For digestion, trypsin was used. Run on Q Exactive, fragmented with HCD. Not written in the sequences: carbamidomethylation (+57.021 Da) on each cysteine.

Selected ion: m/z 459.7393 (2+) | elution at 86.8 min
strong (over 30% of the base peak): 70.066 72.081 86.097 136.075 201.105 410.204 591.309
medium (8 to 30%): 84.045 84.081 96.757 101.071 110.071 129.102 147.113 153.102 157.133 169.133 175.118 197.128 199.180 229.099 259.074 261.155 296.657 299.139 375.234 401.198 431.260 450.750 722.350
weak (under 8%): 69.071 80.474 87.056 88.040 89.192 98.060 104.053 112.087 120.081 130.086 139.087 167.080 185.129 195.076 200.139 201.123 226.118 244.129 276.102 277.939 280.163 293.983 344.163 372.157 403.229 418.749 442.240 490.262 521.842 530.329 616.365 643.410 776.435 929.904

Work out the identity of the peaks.
70.066: P immonium, 72.081: V immonium, 86.097: L/I immonium, 88.040: D immonium, 104.053: M immonium, 112.087: R-NH3 immonium, 169.133: a2, 175.118: y1, 197.128: b2, 201.105: int. PM-CO, 201.123: int. SI, 229.099: int. PM, 375.234: y3, 401.198: y7-H2O++, 410.204: y7++, 490.262: y4, 591.309: y5, 722.350: y6

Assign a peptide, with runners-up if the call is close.
1. VPMTDSIR 99%